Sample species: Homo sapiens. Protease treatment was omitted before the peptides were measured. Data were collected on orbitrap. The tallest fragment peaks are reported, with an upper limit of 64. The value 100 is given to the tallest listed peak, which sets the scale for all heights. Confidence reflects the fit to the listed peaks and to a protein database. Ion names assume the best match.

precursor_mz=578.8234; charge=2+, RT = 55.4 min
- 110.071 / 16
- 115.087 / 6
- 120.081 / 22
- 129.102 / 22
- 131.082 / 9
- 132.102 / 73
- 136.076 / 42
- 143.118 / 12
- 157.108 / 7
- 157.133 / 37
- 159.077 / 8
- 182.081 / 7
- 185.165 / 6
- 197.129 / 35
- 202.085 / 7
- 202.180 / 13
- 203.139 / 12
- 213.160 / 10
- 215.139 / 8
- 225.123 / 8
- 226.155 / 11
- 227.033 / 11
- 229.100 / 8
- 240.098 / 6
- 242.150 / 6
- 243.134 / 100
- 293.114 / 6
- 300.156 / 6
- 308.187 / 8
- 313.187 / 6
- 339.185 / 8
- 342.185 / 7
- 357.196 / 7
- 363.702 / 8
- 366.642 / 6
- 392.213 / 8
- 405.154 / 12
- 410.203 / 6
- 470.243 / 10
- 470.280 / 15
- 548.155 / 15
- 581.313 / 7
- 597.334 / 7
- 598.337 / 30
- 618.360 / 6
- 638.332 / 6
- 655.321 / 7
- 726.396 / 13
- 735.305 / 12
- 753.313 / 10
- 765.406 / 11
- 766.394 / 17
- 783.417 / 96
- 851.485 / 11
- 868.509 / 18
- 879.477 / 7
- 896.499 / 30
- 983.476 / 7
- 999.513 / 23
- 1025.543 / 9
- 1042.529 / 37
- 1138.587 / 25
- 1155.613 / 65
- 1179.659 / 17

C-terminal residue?
Leucine or isoleucine [L/I].

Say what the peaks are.
132.102 y1; 226.155 b2; 229.100 PM internal; 242.150 LQ internal; 243.134 y2-H2O; 300.156 GIE internal; 339.185 b3-H2O; 342.185 PML internal; 357.196 b3; 363.702 b6++; 392.213 b7++; 470.243 PMLQ internal; 470.280 b4; 581.313 b5-NH3; 598.337 b5; 655.321 PMLQQG internal; 726.396 b6; 765.406 b7-H2O; 766.394 b7-NH3; 783.417 b7; 868.509 a8; 879.477 b8-NH3; 896.499 b8; 1025.543 b9

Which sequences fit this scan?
{"KPMLQQGIEL": 0.99}

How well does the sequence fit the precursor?
That is an error of +0.1 ppm, since the calculated m/z is 578.8234.